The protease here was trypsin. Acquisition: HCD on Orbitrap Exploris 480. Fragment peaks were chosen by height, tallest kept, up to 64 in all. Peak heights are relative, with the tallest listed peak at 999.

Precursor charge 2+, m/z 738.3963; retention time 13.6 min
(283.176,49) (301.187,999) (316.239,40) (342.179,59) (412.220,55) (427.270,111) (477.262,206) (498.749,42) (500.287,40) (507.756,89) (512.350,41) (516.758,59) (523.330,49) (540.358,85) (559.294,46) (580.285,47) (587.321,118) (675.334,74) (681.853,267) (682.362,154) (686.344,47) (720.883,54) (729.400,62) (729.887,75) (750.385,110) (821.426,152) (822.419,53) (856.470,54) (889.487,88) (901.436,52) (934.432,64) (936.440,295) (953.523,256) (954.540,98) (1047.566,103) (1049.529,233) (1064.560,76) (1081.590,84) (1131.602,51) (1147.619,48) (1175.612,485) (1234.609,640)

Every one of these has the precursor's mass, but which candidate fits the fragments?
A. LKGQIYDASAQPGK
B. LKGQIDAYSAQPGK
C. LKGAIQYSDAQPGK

Pick B, LKGQIDAYSAQPGK.

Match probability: 0.99
Annotation:
283.176	y3-H2O
301.187	y3
412.220	y4-NH3
427.270	b4
500.287	y5
516.758	y10-NH3++
523.330	b5-NH3
540.358	b5
580.285	y11-H2O++
587.321	y6
681.853	y13++
729.400	precursor-H2O++
729.887	precursor-NH3++
750.385	y7
821.426	y8
889.487	b8
936.440	y9
1047.566	b10
1049.529	y10
1147.619	a11
1175.612	b11
1234.609	y12